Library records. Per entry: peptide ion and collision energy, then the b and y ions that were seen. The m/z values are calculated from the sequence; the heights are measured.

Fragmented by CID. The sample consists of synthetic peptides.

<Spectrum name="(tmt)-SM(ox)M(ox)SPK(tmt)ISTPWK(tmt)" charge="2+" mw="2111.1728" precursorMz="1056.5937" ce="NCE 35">
<mass_to_charge>659.408 847.488 1414.882 1453.780</mass_to_charge>
<ab>100 33 33 33</ab>
<assignment>"y_3" "y_5" "y_8" "b_9"</assignment>
</Spectrum>

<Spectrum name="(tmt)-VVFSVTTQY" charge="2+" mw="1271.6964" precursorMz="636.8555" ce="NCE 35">
<mass_to_charge>761.476 862.524 963.571 512.235 310.140 411.187 575.375 428.307 662.407 845.404 611.304 698.336 1091.630 329.239 944.472</mass_to_charge>
<ab>100 82 67 35 27 18 12 10 10 8 6 6 6 4 4</ab>
<assignment>"b_5" "b_6" "b_7" "y_4" "y_2" "y_3" "b_3" "b_2" "b_4" "y_7" "y_5" "y_6" "b_8" "b_1" "y_8"</assignment>
</Spectrum>

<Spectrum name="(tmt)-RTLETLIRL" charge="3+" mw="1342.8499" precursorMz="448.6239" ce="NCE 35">
<mass_to_charge>472.292 365.226 429.276 528.834 615.419 401.287 514.371 606.885 744.461</mass_to_charge>
<ab>100 80 80 80 80 60 40 20 20</ab>
<assignment>"b_6^2+" "b_4^2+" "y_7^2+" "b_7^2+" "y_5" "y_3" "y_4" "b_8^2+" "y_6"</assignment>
</Spectrum>

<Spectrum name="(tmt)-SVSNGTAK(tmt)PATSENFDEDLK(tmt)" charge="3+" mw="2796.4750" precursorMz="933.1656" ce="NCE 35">
<mass_to_charge>489.360 602.359 1155.068 733.429 1594.780 1203.710 1211.611 848.456 901.986 846.452 376.276 604.387 1109.568 775.415 976.522 1325.642 736.927 995.525 797.894 416.271 617.346 317.202 674.367 1238.610 1426.690 503.303 844.965 1062.565 1241.147 749.367 1033.034 1497.727 619.809 713.849 1371.800</mass_to_charge>
<ab>100 73 73 64 47 33 33 31 31 27 22 22 22 18 18 18 16 16 13 11 11 9 9 9 9 7 7 7 7 4 4 4 2 2 2</ab>
<assignment>"y_2" "b_8^2+" "b_18^2+" "y_4" "y_12" "b_8" "b_19^2+" "y_5" "b_14^2+" "b_7" "y_1" "y_3" "y_7" "b_6" "y_13^2+" "y_9" "b_11^2+" "y_6" "y_12^2+" "b_2" "b_4" "b_1" "b_5" "y_8" "y_10" "b_3" "b_13^2+" "y_15^2+" "y_19^2+" "y_11^2+" "b_16^2+" "y_11" "y_8^2+" "y_10^2+" "b_10"</assignment>
</Spectrum>

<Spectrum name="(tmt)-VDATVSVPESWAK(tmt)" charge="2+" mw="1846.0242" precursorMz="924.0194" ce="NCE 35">
<mass_to_charge>946.520 1132.620 901.519 802.451 444.266 715.419 1403.773 616.350 720.424 1045.588 1231.688 376.276 447.313 1518.800 515.303 1332.736 633.392 1127.615 329.239 1471.763 849.467 1214.647 1400.726</mass_to_charge>
<ab>100 33 29 28 26 21 20 18 18 12 11 9 9 9 8 8 6 6 4 4 2 2 2</ab>
<assignment>"y_6" "y_8" "b_7" "b_6" "b_2" "b_5" "y_11" "b_4" "y_4" "y_7" "y_9" "y_1" "y_2" "y_12" "b_3" "y_10" "y_3" "b_9" "b_1" "b_12" "y_5" "b_10" "b_11"</assignment>
</Spectrum>

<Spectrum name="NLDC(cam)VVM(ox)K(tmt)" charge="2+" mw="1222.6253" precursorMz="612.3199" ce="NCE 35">
<mass_to_charge>622.380 523.311 376.276 498.756 701.329 996.506 881.479 721.448 602.260 848.364 228.134 441.243 503.192 555.298 343.161 361.228</mass_to_charge>
<ab>100 94 53 43 36 30 29 28 27 19 13 12 12 12 7 2</ab>
<assignment>"y_3" "y_2" "y_1" "y_6^2+" "b_6" "y_6" "y_5" "y_4" "b_5" "b_7" "b_2" "y_5^2+" "b_4" "y_7^2+" "b_3" "y_4^2+"</assignment>
</Spectrum>

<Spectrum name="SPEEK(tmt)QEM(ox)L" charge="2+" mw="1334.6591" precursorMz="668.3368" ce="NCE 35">
<mass_to_charge>602.789 800.435 928.494 1057.536 529.272 893.496 1022.539 576.294 279.137 536.238 443.177 314.135 624.821 511.773 408.180 464.750 1151.582 447.252 400.721</mass_to_charge>
<ab>100 42 35 34 31 26 20 16 15 15 11 10 10 9 8 8 6 3 2</ab>
<assignment>"b_8^2+" "b_5" "b_6" "b_7" "b_7^2+" "y_5" "y_6" "y_7^2+" "y_2" "y_4" "b_4" "b_3" "y_8^2+" "y_6^2+" "y_3" "b_6^2+" "y_7" "y_5^2+" "b_5^2+"</assignment>
</Spectrum>

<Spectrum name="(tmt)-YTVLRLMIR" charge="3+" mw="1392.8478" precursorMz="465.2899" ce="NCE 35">
<mass_to_charge>553.833 610.375 450.794 532.328 593.350 431.771 419.243 494.281 175.119 344.718 488.313 501.318 706.434 288.203 393.234 1106.659 401.260 688.429 266.667</mass_to_charge>
<ab>100 98 62 53 47 44 27 26 24 17 17 13 10 7 7 5 4 4 2</ab>
<assignment>"b_7^2+" "b_8^2+" "y_7^2+" "y_4" "b_3" "b_5^2+" "y_3" "b_2" "y_1" "y_5^2+" "b_6^2+" "y_8^2+" "b_4" "y_2" "b_1" "b_7" "y_6^2+" "y_5" "y_4^2+"</assignment>
</Spectrum>

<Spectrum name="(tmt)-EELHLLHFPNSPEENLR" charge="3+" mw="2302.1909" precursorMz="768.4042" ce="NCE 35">
<mass_to_charge>1055.512 551.316 624.851 964.567 851.482 1202.580 369.703 426.245 601.339 670.323 738.398 482.787 488.255 757.384 730.398 1101.625 1339.639 531.289 726.865 844.416 886.962 908.479 958.459 1008.505 1248.694 402.246 528.259 673.377 951.483 359.213 1065.047 783.407</mass_to_charge>
<ab>100 72 51 40 18 18 15 14 13 12 11 10 6 6 5 5 5 4 4 4 4 4 4 4 4 3 3 3 3 2 2 1</ab>
<assignment>"y_9" "b_7^2+" "b_8^2+" "b_6" "b_5" "y_10" "b_4^2+" "b_5^2+" "b_3" "y_11^2+" "b_4" "b_6^2+" "b_2" "y_6" "b_10^2+" "b_7" "y_11" "y_4" "y_12^2+" "y_7" "b_13^2+" "y_15^2+" "y_8" "b_15^2+" "b_8" "y_3" "y_9^2+" "b_9^2+" "b_14^2+" "b_1" "b_16^2+" "y_13^2+"</assignment>
</Spectrum>

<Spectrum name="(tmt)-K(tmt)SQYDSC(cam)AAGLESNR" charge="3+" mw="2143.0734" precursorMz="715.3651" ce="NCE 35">
<mass_to_charge>540.808 1064.479 664.339 763.887 884.951 675.342 699.858 735.377 746.379 985.488 817.416 820.429 376.194 584.324 671.788 977.447 401.763 618.321 483.295 505.237 587.428 532.743 674.460 928.467 1179.506 337.734 489.227 965.582 1080.609 1342.569 294.218 802.519</mass_to_charge>
<ab>100 30 22 21 19 17 16 14 12 11 10 10 9 9 8 8 7 6 5 5 4 3 3 3 3 2 2 2 2 2 1 1</ab>
<assignment>"b_5^2+" "y_10" "b_7^2+" "b_10^2+" "b_12^2+" "y_6" "b_8^2+" "b_9^2+" "y_7" "b_14^2+" "y_8" "b_11^2+" "y_3" "b_6^2+" "y_12^2+" "y_9" "b_3^2+" "y_5" "b_4^2+" "y_4" "b_1" "y_10^2+" "b_2" "b_13^2+" "y_11" "b_2^2+" "y_9^2+" "b_4" "b_5" "y_12" "b_1^2+" "b_3"</assignment>
</Spectrum>